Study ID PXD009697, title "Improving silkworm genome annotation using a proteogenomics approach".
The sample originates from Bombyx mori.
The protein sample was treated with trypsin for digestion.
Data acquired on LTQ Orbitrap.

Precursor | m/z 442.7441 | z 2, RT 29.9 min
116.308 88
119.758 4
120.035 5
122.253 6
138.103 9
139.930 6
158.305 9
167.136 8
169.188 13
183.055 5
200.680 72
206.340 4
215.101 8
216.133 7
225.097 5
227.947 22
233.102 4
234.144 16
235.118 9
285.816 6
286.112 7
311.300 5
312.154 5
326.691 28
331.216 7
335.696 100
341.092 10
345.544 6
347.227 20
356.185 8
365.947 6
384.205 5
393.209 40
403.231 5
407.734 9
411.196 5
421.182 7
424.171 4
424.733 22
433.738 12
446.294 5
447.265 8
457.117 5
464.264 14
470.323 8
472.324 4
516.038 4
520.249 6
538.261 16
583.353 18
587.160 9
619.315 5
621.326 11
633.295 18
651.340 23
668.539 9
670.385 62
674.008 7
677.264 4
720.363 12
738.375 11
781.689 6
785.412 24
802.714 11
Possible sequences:
1. VDSHVISK (very high, 99%)
Molecular formula: C38H65N11O13 | Monoisotopic mass: 883.4763 Da | Intensity explained: 46% | Bond coverage: 7 of 7 | Observed mass: 883.474 Da | Order not fixed by the main ion series: none
Fragment ions: 335.696 y_6^2+, 670.385 y_6, 393.209 y_7^2+, 326.691 y_6-18^2+, 785.412 y_7, 651.340 b_6, 347.227 y_3, 583.353 y_5, 538.261 b_5, 234.144 y_2, 720.363 b_7-18, 433.738 parent-18^2+, 738.375 b_7, 215.101 b_2, 421.182 b_4-18, 216.133 y_2-18, 520.249 b_5-18, 446.294 y_4, 384.205 y_7-18^2+, 225.097 internal-SH